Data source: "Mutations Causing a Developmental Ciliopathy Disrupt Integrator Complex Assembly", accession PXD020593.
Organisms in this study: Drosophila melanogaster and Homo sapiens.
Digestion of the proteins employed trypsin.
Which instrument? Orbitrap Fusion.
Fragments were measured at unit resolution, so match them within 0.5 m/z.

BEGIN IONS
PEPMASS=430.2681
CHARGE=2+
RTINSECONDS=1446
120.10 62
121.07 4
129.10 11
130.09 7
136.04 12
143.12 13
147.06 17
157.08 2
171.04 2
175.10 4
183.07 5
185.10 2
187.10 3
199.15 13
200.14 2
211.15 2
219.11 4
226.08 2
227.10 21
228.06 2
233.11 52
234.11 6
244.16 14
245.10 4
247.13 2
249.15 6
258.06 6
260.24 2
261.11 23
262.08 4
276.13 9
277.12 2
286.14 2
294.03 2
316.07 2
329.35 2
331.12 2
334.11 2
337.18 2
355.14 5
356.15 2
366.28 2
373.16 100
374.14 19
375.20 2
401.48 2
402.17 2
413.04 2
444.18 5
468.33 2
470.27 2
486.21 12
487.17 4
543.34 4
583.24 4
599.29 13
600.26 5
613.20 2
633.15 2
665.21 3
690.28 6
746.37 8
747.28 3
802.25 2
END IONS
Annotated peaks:
m/z 147.06: y1 +K
m/z 276.13: y2 +E
m/z 373.16: y3 +P
m/z 486.21: y4 +I
m/z 599.29: y5 +L
m/z 746.37: y6 +F
m/z 261.11: b2 +LF
m/z 374.14: b3 +L
m/z 129.10: y1-H2O
m/z 258.06: y2-H2O
m/z 355.14: y3-H2O
m/z 233.11: a2
m/z 120.10: Imm-F
m/z 375.20: b3 13C
m/z 600.26: y5 13C
m/z 747.28: y6 13C
Best hit: LFLIPEK (secure)
Intensity explained: 63%
Backbone bonds with an ion: 6 of 6
Precursor neutral mass: 858.522 Da
Residues the ladder does not order: none